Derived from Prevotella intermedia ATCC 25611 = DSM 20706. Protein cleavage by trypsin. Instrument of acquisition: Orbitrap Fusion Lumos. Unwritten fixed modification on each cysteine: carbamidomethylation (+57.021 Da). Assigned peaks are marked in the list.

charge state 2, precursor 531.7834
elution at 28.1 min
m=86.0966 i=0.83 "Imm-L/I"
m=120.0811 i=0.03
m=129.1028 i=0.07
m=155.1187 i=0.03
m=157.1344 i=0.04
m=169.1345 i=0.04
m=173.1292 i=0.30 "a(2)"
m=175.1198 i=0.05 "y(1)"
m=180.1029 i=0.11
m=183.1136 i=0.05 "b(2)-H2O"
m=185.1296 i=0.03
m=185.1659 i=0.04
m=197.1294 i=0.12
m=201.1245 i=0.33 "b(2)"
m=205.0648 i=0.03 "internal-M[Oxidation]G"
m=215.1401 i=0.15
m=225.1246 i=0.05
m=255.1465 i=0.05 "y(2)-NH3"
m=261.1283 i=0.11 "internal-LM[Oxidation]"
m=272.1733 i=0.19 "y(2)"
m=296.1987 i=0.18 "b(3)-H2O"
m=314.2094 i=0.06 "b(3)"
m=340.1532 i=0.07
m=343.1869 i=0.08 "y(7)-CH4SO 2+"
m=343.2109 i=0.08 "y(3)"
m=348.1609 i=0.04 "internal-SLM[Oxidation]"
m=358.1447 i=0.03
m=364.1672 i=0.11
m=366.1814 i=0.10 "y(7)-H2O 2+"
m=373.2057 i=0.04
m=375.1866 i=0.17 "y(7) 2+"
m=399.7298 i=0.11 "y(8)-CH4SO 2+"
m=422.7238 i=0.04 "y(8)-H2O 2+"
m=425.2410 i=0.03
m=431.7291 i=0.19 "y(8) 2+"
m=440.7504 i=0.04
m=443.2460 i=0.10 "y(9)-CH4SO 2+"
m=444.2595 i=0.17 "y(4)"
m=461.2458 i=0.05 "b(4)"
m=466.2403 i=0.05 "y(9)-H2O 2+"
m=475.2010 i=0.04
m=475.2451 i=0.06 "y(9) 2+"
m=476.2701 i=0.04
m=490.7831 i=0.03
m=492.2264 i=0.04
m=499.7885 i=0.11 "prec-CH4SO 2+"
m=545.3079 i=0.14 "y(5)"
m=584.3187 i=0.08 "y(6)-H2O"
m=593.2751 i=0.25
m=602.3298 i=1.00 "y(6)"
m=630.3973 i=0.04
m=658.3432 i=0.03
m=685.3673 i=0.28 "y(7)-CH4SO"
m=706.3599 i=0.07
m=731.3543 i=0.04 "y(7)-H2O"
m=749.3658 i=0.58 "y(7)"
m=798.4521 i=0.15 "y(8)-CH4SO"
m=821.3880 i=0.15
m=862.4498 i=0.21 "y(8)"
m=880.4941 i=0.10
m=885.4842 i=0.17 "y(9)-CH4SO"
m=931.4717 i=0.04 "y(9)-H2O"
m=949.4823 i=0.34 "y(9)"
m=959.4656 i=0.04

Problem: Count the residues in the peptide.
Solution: The peptide has 10 residues.

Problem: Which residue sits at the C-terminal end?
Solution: Arginine, symbol R.

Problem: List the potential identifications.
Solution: ISLM[Oxidation]GTTAPR (0.99)
Likely interfering peptide: ELDITQCGK, charge 2, m/z 532.26; its peaks: y(3) 364.17, y(4) 492.23, y(5) 593.28, y(6) 706.36, y(7) 821.39